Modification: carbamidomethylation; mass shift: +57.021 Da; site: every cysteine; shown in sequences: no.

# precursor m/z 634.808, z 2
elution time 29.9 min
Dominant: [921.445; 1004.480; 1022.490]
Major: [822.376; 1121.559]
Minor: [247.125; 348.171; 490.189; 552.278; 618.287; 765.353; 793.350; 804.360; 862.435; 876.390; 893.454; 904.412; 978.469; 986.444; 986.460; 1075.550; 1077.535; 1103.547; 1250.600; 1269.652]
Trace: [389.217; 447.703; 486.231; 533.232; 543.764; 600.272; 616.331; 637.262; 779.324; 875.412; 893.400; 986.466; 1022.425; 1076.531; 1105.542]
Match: KPYNDFGVTVE (99%)
Modified residues: none | Molecular formula: C58H85N13O19 | Explained intensity: 80% | Bond coverage: 7 of 10 | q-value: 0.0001 | Source protein: TonB-dependent receptor (CCNA_00210, A0A0H3C4Q2) | Taxon: Caulobacter vibrioides | Cleavage: one end was not made by the enzyme | Residues whose order the peaks leave open: K1-Y3, N4-D5
Annotation: {"y2": 247.13, "y3": 348.17, "b3": 389.22, "b5": 618.29, "b6": 765.35, "b7": 822.38, "b8": 921.45, "b9": 1022.49, "b10": 1121.56, "b4-NH3": 486.23, "b5-H2O": 600.27, "b7-H2O": 804.36, "b8-NH3": 904.41, "b9-H2O": 1004.48, "b10-H2O": 1103.55, "b10-H2O++": 552.28, "a8": 893.45, "int PYND": 490.19, "int PYNDF": 637.26}

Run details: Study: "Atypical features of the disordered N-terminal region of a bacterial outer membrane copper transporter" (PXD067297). Species: Caulobacter vibrioides NA1000. The sample: strain: NA1000; medium: PYE. Enzymatic digestion was performed using trypsin. MS used: timsTOF Pro.